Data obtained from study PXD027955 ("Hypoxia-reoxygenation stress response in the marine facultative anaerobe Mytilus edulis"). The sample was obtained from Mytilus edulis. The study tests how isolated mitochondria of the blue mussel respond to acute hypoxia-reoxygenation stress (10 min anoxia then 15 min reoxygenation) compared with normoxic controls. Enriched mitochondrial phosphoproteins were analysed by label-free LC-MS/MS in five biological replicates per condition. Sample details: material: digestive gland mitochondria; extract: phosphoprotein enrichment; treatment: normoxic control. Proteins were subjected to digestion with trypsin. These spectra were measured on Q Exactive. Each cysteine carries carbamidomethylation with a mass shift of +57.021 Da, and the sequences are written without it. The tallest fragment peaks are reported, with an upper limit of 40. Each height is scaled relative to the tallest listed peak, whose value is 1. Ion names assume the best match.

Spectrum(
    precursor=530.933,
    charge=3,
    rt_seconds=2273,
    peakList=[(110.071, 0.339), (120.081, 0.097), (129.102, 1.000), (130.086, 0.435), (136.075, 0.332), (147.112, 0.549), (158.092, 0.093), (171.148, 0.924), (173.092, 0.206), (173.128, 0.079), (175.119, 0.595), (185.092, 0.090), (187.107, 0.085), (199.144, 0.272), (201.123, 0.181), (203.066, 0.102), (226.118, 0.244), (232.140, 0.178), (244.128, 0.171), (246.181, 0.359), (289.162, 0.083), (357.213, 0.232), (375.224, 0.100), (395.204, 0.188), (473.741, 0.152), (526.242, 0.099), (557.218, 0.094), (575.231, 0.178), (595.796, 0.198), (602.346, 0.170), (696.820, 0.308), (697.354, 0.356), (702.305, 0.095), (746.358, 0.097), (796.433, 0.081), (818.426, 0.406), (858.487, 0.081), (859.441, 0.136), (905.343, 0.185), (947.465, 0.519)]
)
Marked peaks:
147.112,y1 +K
246.181,y2 +V
375.224,y3 +E
602.346,y5 +NI
818.426,y7 +SE
947.465,y8 +E
595.796,y10++ +DK
696.820,y12++ +SD
746.358,y13++ +V
199.144,b2 +VV
129.102,y1-H2O
130.086,y1-NH3
357.213,y3-H2O
171.148,a2
187.107,VS internal
203.066,SD internal
244.128,DK internal
Peptide: VVSDDKESENIEVK
Match confidence: 99%
Chemical formula: C66H111N17O28 | Calculated mass: 1589.7784 Da | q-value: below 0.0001 | Protein: Androglobin (MEDL_27869, A0A8S3S486) | Protein positions: 1563-1576 | Species: Mytilus edulis | Observed mass: 1589.777 Da